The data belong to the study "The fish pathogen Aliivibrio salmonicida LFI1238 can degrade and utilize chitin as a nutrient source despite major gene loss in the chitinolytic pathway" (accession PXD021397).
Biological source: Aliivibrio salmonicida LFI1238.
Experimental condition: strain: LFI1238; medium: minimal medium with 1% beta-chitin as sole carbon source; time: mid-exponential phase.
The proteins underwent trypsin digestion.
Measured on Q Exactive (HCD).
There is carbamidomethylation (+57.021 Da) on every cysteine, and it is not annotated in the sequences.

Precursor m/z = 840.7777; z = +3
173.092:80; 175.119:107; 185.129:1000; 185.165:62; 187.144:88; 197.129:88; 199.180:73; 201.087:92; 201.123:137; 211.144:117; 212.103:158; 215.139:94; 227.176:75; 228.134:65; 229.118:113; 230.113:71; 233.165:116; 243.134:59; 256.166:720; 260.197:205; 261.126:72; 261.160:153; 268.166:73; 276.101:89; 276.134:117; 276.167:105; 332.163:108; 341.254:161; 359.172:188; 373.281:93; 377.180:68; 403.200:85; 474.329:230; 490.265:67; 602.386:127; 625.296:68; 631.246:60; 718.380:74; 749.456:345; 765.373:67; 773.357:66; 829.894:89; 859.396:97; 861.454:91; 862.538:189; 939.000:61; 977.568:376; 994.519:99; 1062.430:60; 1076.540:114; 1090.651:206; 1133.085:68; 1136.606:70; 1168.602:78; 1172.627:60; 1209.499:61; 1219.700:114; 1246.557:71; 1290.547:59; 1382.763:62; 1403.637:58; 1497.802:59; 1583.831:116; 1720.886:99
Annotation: 185.13 is b2 | 187.14 is y3^2 | 197.13 is int. TL-18 | 199.18 is int. LI-28 | 201.12 is int. ID-28 | 212.10 is int. QT-18 | 215.14 is int. TL | 227.18 is int. LI | 229.12 is int. ID | 230.11 is int. QT | 233.17 is int. IF-28 | 243.13 is int. EI | 256.17 is b3 | 260.20 is y2 | 261.13 is int. IM[Oxidation] | 261.16 is int. IF | 276.10 is int. M[Oxidation]Q | 276.13 is int. FQ | 332.16 is int. AIM[Oxidation] | 359.17 is int. FQT-18 | 373.28 is y3 | 377.18 is int. FQT | 403.20 is int. AAIM[Oxidation] | 474.33 is y4 | 490.27 is int. IFQT | 602.39 is y5 | 749.46 is y6 | 829.89 is b15^2 | 862.54 is y7 | 939.00 is y16^2 | 977.57 is y8 | 994.52 is y17-17^2 | 1076.54 is y18^2 | 1090.65 is y9 | 1133.09 is y19^2 | 1136.61 is y20-64^2 | 1168.60 is y20^2 | 1219.70 is y10 | 1382.76 is y11 | 1583.83 is y13 | 1720.89 is y14
Candidate sequences:
  IAAIM[Oxidation]QGVHSNYEIDIFQTLIK: 0.99
Mods: oxidation on M5
Formula: C114H182N28O34S
Calculated mass: 2519.3094 Da
Mass error: +0.7 ppm
Intensity explained: 78%
Cleavages seen: 16 of 21
Source protein: Alanine--tRNA ligase (alaS, B6ENH9)
Residues the ladder does not order: I1-A2, M5-Q6, G7-V8, S10-N11, I21-K22